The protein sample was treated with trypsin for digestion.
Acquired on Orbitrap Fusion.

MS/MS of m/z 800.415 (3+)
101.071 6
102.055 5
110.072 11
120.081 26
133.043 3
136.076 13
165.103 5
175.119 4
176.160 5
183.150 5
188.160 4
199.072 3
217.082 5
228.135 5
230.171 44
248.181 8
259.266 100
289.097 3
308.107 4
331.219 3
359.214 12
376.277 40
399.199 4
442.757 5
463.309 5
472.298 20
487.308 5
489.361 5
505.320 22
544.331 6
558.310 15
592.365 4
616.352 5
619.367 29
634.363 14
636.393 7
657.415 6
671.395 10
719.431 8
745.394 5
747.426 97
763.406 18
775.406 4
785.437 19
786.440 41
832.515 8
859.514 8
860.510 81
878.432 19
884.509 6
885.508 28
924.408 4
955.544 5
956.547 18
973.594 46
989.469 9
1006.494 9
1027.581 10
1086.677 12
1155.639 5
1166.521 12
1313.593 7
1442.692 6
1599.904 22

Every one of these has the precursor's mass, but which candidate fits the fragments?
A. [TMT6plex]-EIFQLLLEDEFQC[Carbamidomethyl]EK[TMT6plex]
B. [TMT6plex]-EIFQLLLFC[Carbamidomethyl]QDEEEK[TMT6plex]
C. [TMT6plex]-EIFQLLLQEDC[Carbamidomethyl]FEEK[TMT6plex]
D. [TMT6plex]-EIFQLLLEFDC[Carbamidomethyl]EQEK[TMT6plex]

Pick B, [TMT6plex]-EIFQLLLFC[Carbamidomethyl]QDEEEK[TMT6plex]. For the b and y ions, the match counts are 10 for A, 15 for B, 11 for C and 10 for D.

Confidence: 0.90
Annotated peaks:
  101.071 imm(Q)
  102.055 imm(E)
  120.081 imm(F)
  133.043 imm(C(cam))
  230.171 whole tag
  289.097 C[Carbamidomethyl]Q internal
  308.107 FC[Carbamidomethyl] internal
  331.219 a1
  359.214 b1
  376.277 y1
  472.298 b2
  487.308 y2-H2O
  505.320 y2
  616.352 y3-H2O
  619.367 b3
  634.363 y3
  719.431 a4
  745.394 y4-H2O
  747.426 b4
  763.406 y4
  832.515 a5
  860.510 b5
  878.432 y5
  973.594 b6
  989.469 y6-NH3
  1006.494 y6
  1086.677 b7
  1166.521 y7
  1313.593 y8